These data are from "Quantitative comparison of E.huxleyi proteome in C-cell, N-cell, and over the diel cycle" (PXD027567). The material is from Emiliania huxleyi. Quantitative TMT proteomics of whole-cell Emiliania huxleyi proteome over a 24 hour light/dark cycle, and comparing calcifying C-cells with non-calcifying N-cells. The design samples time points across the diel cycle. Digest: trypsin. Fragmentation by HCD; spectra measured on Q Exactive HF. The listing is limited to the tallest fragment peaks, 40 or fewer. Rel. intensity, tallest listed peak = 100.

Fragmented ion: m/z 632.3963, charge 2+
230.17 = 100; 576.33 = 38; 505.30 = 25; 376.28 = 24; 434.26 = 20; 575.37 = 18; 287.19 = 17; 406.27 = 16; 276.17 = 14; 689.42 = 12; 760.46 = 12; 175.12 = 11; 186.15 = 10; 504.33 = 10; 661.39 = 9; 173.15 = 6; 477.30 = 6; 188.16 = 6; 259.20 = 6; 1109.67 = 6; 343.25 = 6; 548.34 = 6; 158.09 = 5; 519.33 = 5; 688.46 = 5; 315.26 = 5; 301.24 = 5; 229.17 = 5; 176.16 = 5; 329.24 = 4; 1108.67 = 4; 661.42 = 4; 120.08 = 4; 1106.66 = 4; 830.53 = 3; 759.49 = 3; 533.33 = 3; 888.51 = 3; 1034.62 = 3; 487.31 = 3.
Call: (+229.16)-GFAAIAQK(+229.16)
Certainty: 99%
Modified residues: a TMT 6/10/11-plex tag on the N-terminus and a TMT 6/10/11-plex tag on K8
Elemental formula: C53[13C]8H100N12[15N]2O14
Calculated monoisotopic mass: 1262.7753 Da
Precursor error: +2.2 ppm
Intensity explained: 74%
Bond coverage: 7 of 7
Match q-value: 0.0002
Ion assignments:
* 230.17 = intact tag
* 576.33 = b4+
* 505.30 = b3+
* 376.28 = y1+
* 434.26 = b2+
* 575.37 = y3+
* 287.19 = b1+
* 406.27 = a2+
* 689.42 = b5+
* 760.46 = b6+
* 504.33 = y2+
* 477.30 = a3+
* 259.20 = a1+
* 548.34 = a4+
* 688.46 = y4+
* 661.42 = a5+
* 120.08 = imm. F
* 830.53 = y6+
* 759.49 = y5+
* 888.51 = b7+
* 487.31 = y2-NH3+